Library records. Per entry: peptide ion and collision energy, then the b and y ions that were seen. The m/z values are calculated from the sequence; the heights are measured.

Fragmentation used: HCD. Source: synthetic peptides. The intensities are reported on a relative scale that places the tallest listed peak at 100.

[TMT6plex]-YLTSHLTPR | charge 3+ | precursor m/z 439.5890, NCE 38
- pic 175.119 intensité 49 <y1+>
- pic 272.172 intensité 34 <y2+>
- pic 312.185 intensité 17 <y5++>
- pic 373.219 intensité 48 <y3+>
- pic 393.234 intensité 96 <b1+>
- pic 416.232 intensité 8 <b5++>
- pic 486.303 intensité 100 <y4+>
- pic 506.318 intensité 64 <b2+>
- pic 607.365 intensité 54 <b3+>
- pic 623.362 intensité 18 <y5+>
- pic 694.397 intensité 59 <b4+>
- pic 710.394 intensité 11 <y6+>

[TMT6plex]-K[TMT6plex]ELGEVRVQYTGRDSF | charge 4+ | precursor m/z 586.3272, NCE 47
- pic 166.086 intensité 62 <y1+>
- pic 253.118 intensité 15 <y2+>
- pic 294.218 intensité 16 <b1++>
- pic 358.739 intensité 55 <b2++>
- pic 415.281 intensité 38 <b3++>
- pic 424.268 intensité 11 <b7+++>
- pic 443.792 intensité 53 <b4++>
- pic 457.290 intensité 3 <b8+++>
- pic 499.977 intensité 11 <b9+++>
- pic 508.313 intensité 100 <b5++>
- pic 557.847 intensité 21 <b6++>
- pic 581.268 intensité 13 <y5+>
- pic 587.428 intensité 10 <b1+>
- pic 588.014 intensité 4 <b11+++>
- pic 664.341 intensité 11 <y11++>
- pic 682.315 intensité 19 <y6+>
- pic 685.432 intensité 3 <b8++>
- pic 716.471 intensité 4 <b2+>
- pic 845.379 intensité 16 <y7+>
- pic 973.437 intensité 7 <y8+>
- pic 1015.619 intensité 4 <b5+>
- pic 1072.506 intensité 8 <y9+>

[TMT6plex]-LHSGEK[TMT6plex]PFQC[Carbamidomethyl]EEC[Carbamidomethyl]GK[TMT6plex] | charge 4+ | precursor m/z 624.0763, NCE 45
- pic 240.660 intensité 27 <b2++>
- pic 284.176 intensité 18 <b3++>
- pic 297.168 intensité 4 <y3++>
- pic 312.687 intensité 13 <b4++>
- pic 343.254 intensité 65 <b1+>
- pic 370.894 intensité 33 <b6+++>
- pic 376.276 intensité 48 <y1+>
- pic 377.208 intensité 23 <b5++>
- pic 403.245 intensité 9 <b7+++>
- pic 433.297 intensité 100 <y2+>
- pic 480.313 intensité 39 <b2+>
- pic 494.954 intensité 1 <b9+++>
- pic 555.837 intensité 79 <b6++>
- pic 567.345 intensité 9 <b3+>
- pic 593.328 intensité 71 <y3+>
- pic 604.364 intensité 8 <b7++>
- pic 624.367 intensité 13 <b4+>
- pic 677.898 intensité 14 <b8++>
- pic 722.370 intensité 31 <y4+>
- pic 741.927 intensité 10 <b9++>
- pic 753.409 intensité 29 <b5+>
- pic 851.413 intensité 9 <y5+>
- pic 886.464 intensité 2 <b11++>
- pic 1011.444 intensité 5 <y6+>

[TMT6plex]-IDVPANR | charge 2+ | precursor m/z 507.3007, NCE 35
- pic 175.119 intensité 67 <y1+>
- pic 229.130 intensité 3 <y4++>
- pic 289.162 intensité 3 <y2+>
- pic 343.254 intensité 18 <b1+>
- pic 360.199 intensité 2 <y3+>
- pic 457.252 intensité 25 <y4+>
- pic 458.281 intensité 100 <b2+>
- pic 556.320 intensité 69 <y5+>
- pic 671.347 intensité 8 <y6+>
- pic 725.440 intensité 6 <b5+>

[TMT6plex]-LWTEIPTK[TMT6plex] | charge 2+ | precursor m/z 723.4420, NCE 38
- pic 343.254 intensité 49 <b1+>
- pic 376.276 intensité 22 <y1+>
- pic 477.323 intensité 5 <y2+>
- pic 529.334 intensité 18 <b2+>
- pic 574.376 intensité 100 <y3+>
- pic 630.381 intensité 11 <b3+>
- pic 687.460 intensité 14 <y4+>
- pic 759.424 intensité 47 <b4+>
- pic 816.503 intensité 5 <y5+>
- pic 872.508 intensité 19 <b5+>
- pic 917.551 intensité 8 <y6+>
- pic 1103.630 intensité 7 <y7+>

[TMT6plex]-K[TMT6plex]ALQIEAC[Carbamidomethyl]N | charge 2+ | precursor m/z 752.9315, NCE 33
- pic 133.061 intensité 3 <y1+>
- pic 293.091 intensité 28 <y2+>
- pic 364.129 intensité 5 <y3+>
- pic 450.308 intensité 65 <b4++>
- pic 493.171 intensité 2 <y4+>
- pic 506.850 intensité 34 <b5++>
- pic 571.371 intensité 100 <b6++>
- pic 587.428 intensité 9 <b1+>
- pic 606.255 intensité 1 <y5+>
- pic 606.889 intensité 52 <b7++>
- pic 658.465 intensité 6 <b2+>
- pic 686.905 intensité 19 <b8++>
- pic 771.549 intensité 7 <b3+>
- pic 899.608 intensité 13 <b4+>
- pic 1012.692 intensité 6 <b5+>
- pic 1141.734 intensité 10 <b6+>
- pic 1212.772 intensité 5 <b7+>

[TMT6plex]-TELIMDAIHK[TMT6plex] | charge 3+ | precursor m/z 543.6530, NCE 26
- pic 257.171 intensité 100 <y2++>
- pic 313.713 intensité 20 <y3++>
- pic 349.232 intensité 35 <y4++>
- pic 376.276 intensité 61 <y1+>
- pic 406.745 intensité 7 <y5++>
- pic 460.260 intensité 4 <b2+>
- pic 472.265 intensité 8 <y6++>
- pic 513.335 intensité 98 <y2+>
- pic 573.345 intensité 16 <b3+>
- pic 626.419 intensité 15 <y3+>
- pic 627.342 intensité 20 <b9++>
- pic 686.429 intensité 45 <b4+>
- pic 697.456 intensité 5 <y4+>
- pic 812.483 intensité 5 <y5+>
- pic 817.469 intensité 6 <b5+>
- pic 932.496 intensité 37 <b6+>
- pic 943.523 intensité 4 <y6+>
- pic 1003.533 intensité 49 <b7+>
- pic 1116.617 intensité 38 <b8+>

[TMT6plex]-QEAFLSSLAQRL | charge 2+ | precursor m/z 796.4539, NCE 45
- pic 132.102 intensité 4 <y1+>
- pic 288.203 intensité 16 <y2+>
- pic 358.229 intensité 64 <b1+>
- pic 416.262 intensité 7 <y3+>
- pic 487.271 intensité 88 <b2+>
- pic 558.308 intensité 95 <b3+>
- pic 600.383 intensité 6 <y5+>
- pic 687.415 intensité 6 <y6+>
- pic 705.377 intensité 100 <b4+>
- pic 774.447 intensité 15 <y7+>
- pic 818.461 intensité 29 <b5+>
- pic 905.493 intensité 19 <b6+>
- pic 992.525 intensité 24 <b7+>
- pic 1034.599 intensité 5 <y9+>
- pic 1105.636 intensité 11 <y10+>
- pic 1234.679 intensité 6 <y11+>

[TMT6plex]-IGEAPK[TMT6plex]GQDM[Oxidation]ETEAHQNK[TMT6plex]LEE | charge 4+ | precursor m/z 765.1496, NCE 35
- pic 148.060 intensité 2 <y1+>
- pic 343.254 intensité 37 <b1+>
- pic 400.276 intensité 7 <b2+>
- pic 495.277 intensité 7 <y6++>
- pic 527.837 intensité 68 <b6++>
- pic 529.318 intensité 46 <b3+>
- pic 556.347 intensité 15 <b7++>
- pic 563.806 intensité 71 <y7++>
- pic 599.325 intensité 39 <y8++>
- pic 600.355 intensité 49 <b4+>
- pic 620.377 intensité 34 <b8++>
- pic 677.890 intensité 100 <b9++>
- pic 690.351 intensité 15 <b15+++>
- pic 714.370 intensité 7 <y10++>
- pic 733.037 intensité 12 <b16+++>
- pic 747.445 intensité 20 <y4+>
- pic 751.408 intensité 10 <b10++>
- pic 771.051 intensité 5 <b17+++>
- pic 815.929 intensité 12 <b11++>
- pic 852.409 intensité 5 <y12++>
- pic 861.488 intensité 51 <y5+>
- pic 866.453 intensité 5 <b12++>
- pic 905.781 intensité 2 <y20+++>
- pic 930.974 intensité 27 <b13++>
- pic 966.493 intensité 22 <b14++>
- pic 989.547 intensité 37 <y6+>
- pic 1126.605 intensité 7 <y7+>
- pic 1197.642 intensité 2 <y8+>

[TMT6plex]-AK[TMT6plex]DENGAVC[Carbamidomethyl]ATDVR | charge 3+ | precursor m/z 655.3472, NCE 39
- pic 175.119 intensité 14 <y1+>
- pic 274.187 intensité 100 <y2+>
- pic 301.207 intensité 2 <b1+>
- pic 329.736 intensité 1 <b2++>
- pic 387.250 intensité 23 <b3++>
- pic 451.771 intensité 5 <b4++>
- pic 508.792 intensité 4 <b5++>
- pic 537.303 intensité 7 <b6++>
- pic 561.299 intensité 1 <y5+>
- pic 572.822 intensité 18 <b7++>
- pic 622.356 intensité 11 <b8++>
- pic 702.371 intensité 5 <b9++>
- pic 721.330 intensité 3 <y6+>
- pic 737.890 intensité 2 <b10++>
- pic 820.398 intensité 2 <y7+>
- pic 845.927 intensité 16 <b12++>
- pic 895.461 intensité 2 <b13++>
- pic 948.457 intensité 1 <y9+>
- pic 1144.636 intensité 1 <b7+>
- pic 1191.542 intensité 2 <y11+>

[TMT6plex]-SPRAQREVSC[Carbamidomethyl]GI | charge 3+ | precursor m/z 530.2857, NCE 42
- pic 132.102 intensité 96 <y1+>
- pic 189.123 intensité 100 <y2+>
- pic 285.682 intensité 48 <b3++>
- pic 317.202 intensité 96 <b1+>
- pic 321.200 intensité 7 <b4++>
- pic 349.154 intensité 33 <y3+>
- pic 385.230 intensité 26 <b5++>
- pic 463.280 intensité 22 <b6++>
- pic 527.801 intensité 15 <b7++>
- pic 577.336 intensité 22 <b8++>
- pic 620.852 intensité 48 <b9++>
- pic 636.828 intensité 30 <y11++>
- pic 700.867 intensité 11 <b10++>
- pic 1019.494 intensité 30 <y9+>

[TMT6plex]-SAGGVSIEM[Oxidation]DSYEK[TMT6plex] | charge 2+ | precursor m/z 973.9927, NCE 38
- pic 317.202 intensité 63 <b1+>
- pic 376.276 intensité 100 <y1+>
- pic 388.239 intensité 43 <b2+>
- pic 445.261 intensité 26 <b3+>
- pic 502.282 intensité 63 <b4+>
- pic 505.318 intensité 37 <y2+>
- pic 601.351 intensité 54 <b5+>
- pic 668.382 intensité 21 <y3+>
- pic 688.383 intensité 56 <b6+>
- pic 755.414 intensité 78 <y4+>
- pic 801.467 intensité 24 <b7+>
- pic 870.441 intensité 17 <y5+>
- pic 930.509 intensité 28 <b8+>
- pic 1017.476 intensité 2 <y6+>
- pic 1077.545 intensité 1 <b9+>
- pic 1146.519 intensité 2 <y7+>
- pic 1192.572 intensité 3 <b10+>
- pic 1346.635 intensité 1 <y9+>

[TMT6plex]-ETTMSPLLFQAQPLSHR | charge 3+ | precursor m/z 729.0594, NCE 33
- pic 175.119 intensité 22 <y1+>
- pic 305.177 intensité 7 <y5++>
- pic 312.178 intensité 6 <y2+>
- pic 359.213 intensité 6 <b1+>
- pic 399.210 intensité 13 <y3+>
- pic 468.754 intensité 5 <y8++>
- pic 512.294 intensité 4 <y4+>
- pic 542.288 intensité 7 <y9++>
- pic 561.308 intensité 12 <b3+>
- pic 598.830 intensité 4 <y10++>
- pic 609.347 intensité 100 <y5+>
- pic 692.349 intensité 27 <b4+>
- pic 703.899 intensité 4 <y12++>
- pic 737.405 intensité 30 <y6+>
- pic 779.381 intensité 73 <b5+>
- pic 808.442 intensité 64 <y7+>
- pic 936.501 intensité 41 <y8+>
- pic 989.518 intensité 76 <b7+>
- pic 1083.569 intensité 38 <y9+>
- pic 1102.602 intensité 35 <b8+>
- pic 1196.653 intensité 9 <y10+>
- pic 1249.670 intensité 9 <b9+>
- pic 1448.766 intensité 3 <b11+>

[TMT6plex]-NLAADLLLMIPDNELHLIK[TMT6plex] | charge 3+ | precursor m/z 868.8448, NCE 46
- pic 344.213 intensité 16 <b1+>
- pic 376.276 intensité 17 <y1+>
- pic 457.297 intensité 17 <b2+>
- pic 489.360 intensité 16 <y2+>
- pic 528.334 intensité 18 <b3+>
- pic 599.371 intensité 10 <b4+>
- pic 602.444 intensité 11 <y3+>
- pic 714.398 intensité 100 <b5+>
- pic 739.503 intensité 5 <y4+>
- pic 827.482 intensité 44 <b6+>
- pic 940.567 intensité 19 <b7+>
- pic 1053.651 intensité 4 <b8+>